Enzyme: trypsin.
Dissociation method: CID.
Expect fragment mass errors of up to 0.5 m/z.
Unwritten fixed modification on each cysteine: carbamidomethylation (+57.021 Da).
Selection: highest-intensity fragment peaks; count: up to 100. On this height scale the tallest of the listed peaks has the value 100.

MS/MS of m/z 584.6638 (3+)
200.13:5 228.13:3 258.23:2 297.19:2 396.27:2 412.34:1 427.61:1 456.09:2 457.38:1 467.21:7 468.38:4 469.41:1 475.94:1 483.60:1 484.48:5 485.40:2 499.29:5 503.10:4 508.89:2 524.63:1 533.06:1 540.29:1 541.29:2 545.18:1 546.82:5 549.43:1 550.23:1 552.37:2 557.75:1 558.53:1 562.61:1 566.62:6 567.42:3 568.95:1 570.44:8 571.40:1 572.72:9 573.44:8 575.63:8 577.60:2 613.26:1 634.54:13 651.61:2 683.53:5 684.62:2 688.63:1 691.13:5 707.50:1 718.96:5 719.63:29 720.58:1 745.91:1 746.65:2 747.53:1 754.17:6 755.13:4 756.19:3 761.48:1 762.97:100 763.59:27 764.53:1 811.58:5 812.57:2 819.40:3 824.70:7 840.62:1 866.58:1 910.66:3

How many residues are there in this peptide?
Peptide length = 16 residues.

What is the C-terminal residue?
The residue is arginine (R).

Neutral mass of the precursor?
Taking the proton mass 1.00728 off the m/z and then multiplying by 3 gives 1750.970 Da.

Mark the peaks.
[(484.48, "y8 2+"), (634.54, "y11 2+ +NGE"), (691.13, "y12 2+ +I"), (719.63, "y13 2+ +G"), (762.97, "y14 2+ +S"), (819.40, "y15 2+ +L"), (228.13, "b2 +NL"), (467.21, "b5-H2O"), (200.13, "a2"), (572.72, "b11-H2O 2+ or b11-NH3 2+")]

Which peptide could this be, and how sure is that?
1) NLSGINGEIR[Label:13C(6)15N(4)]PGIVHR[Label:13C(6)15N(4)]	high, 99%

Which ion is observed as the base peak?
The peak at m/z 762.97 is assigned to y14 2+, which represents the last 14 residues (SGINGEIRPGIVHR), charge 2+.

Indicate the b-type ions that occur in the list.
b2.

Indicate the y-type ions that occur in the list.
y8, y11, y12, y13, y14 and y15.